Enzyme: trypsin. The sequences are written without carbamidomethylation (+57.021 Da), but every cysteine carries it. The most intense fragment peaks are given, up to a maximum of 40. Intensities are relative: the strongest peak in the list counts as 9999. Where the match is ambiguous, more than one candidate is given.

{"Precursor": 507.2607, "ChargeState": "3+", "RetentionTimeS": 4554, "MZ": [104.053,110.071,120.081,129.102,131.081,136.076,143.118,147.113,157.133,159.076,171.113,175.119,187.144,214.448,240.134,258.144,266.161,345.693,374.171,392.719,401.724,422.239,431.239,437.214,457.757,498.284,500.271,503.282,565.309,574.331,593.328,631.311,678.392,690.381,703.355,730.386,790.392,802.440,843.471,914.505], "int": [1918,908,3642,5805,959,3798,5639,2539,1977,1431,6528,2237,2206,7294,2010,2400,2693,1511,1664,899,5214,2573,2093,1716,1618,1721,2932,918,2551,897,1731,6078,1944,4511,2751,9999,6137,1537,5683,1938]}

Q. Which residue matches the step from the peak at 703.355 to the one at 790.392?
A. The gap amounts to 87.037; the matching residue is serine (S) at residue mass 87.032.

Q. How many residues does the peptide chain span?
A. Its length is 13 residues.

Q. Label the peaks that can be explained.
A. 147.113 [y1], 503.282 [y4], 703.355 [y6], 790.392 [y7], 258.144 [b2], 500.271 [b4], 631.311 [b5], 730.386 [b6], 129.102 [y1-H2O], 240.134 [b2-H2O], 374.171 [int ELM], 104.053 [imm. M]

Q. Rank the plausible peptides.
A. KEELMVSAEDLQK
Reliability: 99%

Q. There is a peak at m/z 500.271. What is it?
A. The signal at m/z 500.271 is annotated b4: the first 4 residues (KEEL), charge 1+.

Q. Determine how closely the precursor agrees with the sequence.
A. Error in ppm: +0.2 (calculated m/z 507.2606).